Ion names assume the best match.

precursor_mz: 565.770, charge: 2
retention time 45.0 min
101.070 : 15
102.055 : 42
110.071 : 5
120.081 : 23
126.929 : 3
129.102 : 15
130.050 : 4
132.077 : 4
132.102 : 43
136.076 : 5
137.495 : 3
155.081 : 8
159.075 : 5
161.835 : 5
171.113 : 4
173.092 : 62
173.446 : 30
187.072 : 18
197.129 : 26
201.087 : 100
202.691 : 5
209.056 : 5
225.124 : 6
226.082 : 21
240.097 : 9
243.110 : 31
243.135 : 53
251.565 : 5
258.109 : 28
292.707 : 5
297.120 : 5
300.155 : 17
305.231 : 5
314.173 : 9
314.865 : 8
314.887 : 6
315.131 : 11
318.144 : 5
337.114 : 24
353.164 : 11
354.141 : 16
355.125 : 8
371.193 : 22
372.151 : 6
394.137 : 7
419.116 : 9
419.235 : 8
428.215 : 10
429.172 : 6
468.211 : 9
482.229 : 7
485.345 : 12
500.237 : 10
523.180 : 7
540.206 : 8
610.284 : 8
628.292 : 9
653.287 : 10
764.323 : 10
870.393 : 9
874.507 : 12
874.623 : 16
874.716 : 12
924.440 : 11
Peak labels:
ion	m/z
y1 +L	132.102
b2 +AE	201.087
b3 +L	314.173
b4 +G	371.193
b5 +E	500.237
b6 +Q	628.292
b8 +NQ	870.393
y2-H2O	243.135
b5-H2O	482.229
b6-H2O	610.284
a2	173.092
int(GEQ-H2O)	297.120
int(ELG)	300.155
int(GEQ)	315.131
int(EQN-H2O)	354.141
int(EQN)	372.151
int(LGEQ)	428.215
int(GEQN)	429.172
imm(Q)	101.070
imm(E)	102.055
Possible peptides: {"AELGEQNQEL": 0.99}
Molecular formula: C46H75N13O20
Monoisotopic mass: 1129.5251 Da
Explained intensity: 49%
From protein: Nucleolar protein 9 (NOP9, Q86U38)
Residues: 582-591
Precursor neutral mass: 1129.525 Da
Order taken from the database: A1-E2, N7-Q8

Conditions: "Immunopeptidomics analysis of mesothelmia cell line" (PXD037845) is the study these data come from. The sample analysed here came from Homo sapiens. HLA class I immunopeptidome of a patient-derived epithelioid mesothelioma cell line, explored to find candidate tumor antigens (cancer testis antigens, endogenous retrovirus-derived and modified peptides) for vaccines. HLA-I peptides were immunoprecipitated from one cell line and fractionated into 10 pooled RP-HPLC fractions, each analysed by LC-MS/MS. Digestion enzyme: none used. Instrument for these spectra: Orbitrap Fusion.